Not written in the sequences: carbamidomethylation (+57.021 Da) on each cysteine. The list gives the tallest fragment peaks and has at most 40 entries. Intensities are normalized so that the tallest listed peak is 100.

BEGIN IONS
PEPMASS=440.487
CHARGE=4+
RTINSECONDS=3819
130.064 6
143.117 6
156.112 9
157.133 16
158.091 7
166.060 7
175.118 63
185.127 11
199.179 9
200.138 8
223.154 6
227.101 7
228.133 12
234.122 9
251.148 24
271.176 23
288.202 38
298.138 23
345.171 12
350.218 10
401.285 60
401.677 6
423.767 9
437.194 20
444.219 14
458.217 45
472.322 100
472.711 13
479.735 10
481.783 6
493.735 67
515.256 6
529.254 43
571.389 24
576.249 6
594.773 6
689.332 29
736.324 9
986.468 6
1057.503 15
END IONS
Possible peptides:
1. LHVSHDPEAAMVALIR - near certain
Formula: C77H127N23O22S; Calculated mass: 1757.9247 Da; Matched intensity: 79%; Source protein: Csm6 6H domain-containing protein (NITMOv2_4618, A0A0K2GJ71); Position in protein: 278-293; Species: Nitrospira moscoviensis; Neutral mass: 1757.919 Da
Matched peaks:
157.133  internal AL-CO
158.091  y1-NH3+
175.118  y1+
185.127  internal AL
223.154  a2+
227.101  internal PE
251.148  b2+
271.176  y2-NH3+
288.202  y2+
298.138  internal PEA
345.171  b6++
350.218  b3+
401.285  y3+
458.217  b8++
472.322  y4+
493.735  b9++
529.254  b10++
571.389  y5+
594.773  b11++
689.332  b6+
986.468  b9+
1057.503  b10+

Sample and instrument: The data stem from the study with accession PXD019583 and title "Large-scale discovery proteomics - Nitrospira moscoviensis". Source organism: Nitrospira moscoviensis. Conditions of this sample: run type: fraction series; strain: M-1; genome: NZ_CP011801.1; material: cells; medium: NOB mineral salts medium with nitrite; setting: membrane bioreactor, steady state; extract: soluble protein fraction, high pH reversed-phase fractionated; fraction: high pH fraction 6. The peptides result from digestion with trypsin. Instrument for these spectra: Q Exactive.